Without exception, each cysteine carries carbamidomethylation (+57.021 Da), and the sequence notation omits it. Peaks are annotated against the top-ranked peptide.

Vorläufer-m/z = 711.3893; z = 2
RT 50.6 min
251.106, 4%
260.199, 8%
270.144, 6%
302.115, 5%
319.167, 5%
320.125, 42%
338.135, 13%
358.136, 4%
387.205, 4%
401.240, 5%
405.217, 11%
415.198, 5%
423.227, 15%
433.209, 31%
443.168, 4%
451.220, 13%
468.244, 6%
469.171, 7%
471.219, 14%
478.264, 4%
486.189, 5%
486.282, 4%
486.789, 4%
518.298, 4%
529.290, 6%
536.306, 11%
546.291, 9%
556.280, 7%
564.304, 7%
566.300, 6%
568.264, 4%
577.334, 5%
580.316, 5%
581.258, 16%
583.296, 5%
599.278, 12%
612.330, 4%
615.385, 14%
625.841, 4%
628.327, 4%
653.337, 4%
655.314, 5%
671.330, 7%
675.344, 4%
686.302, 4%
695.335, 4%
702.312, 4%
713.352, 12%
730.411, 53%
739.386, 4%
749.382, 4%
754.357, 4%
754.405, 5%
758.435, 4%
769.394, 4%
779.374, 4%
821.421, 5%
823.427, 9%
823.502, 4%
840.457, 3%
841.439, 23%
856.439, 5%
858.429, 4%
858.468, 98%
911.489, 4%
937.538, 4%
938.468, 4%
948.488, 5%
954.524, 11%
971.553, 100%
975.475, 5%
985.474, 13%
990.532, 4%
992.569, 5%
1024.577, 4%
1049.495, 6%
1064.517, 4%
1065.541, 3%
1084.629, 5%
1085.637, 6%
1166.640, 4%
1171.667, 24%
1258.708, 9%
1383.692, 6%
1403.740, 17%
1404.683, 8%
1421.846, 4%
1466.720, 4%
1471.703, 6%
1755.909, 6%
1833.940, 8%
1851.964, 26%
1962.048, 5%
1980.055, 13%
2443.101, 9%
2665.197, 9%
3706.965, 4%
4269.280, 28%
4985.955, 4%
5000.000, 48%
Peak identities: y2 at 260.199, y5 at 615.385, y6 at 730.411, y7 at 858.468, y8 at 971.553, y8++ at 486.282, y9 at 1084.629, y10 at 1171.667, y11 at 1258.708, b2 at 251.106, b3 at 338.135, b4 at 451.220, b5 at 564.304, b9 at 1049.495, y7-H2O at 840.457, y7-NH3 at 841.439, y8-NH3 at 954.524, y10-H2O++ at 577.334, b3-H2O at 320.125, b4-H2O at 433.209, b5-H2O at 546.291, b6-NH3 at 675.344, a4 at 423.227, a5 at 536.306, QDN internal at 358.136, SSII internal at 401.240, IQDN internal at 471.219, y9 isotope at 1085.637
Call: YSSIIQDNQLIK, 0.99
Modifications: none; Molecular formula: C63H104N16O21; Calculated mass: 1420.7562 Da; Precursor error: +5.5 ppm; Share of listed intensity explained: 52%; Cleavages seen: 9 of 11; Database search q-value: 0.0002; Neutral mass: 1420.764 Da

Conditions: Species: Adineta vaga. Digestion: trypsin. The experiment used timsTOF Pro as its mass spectrometer.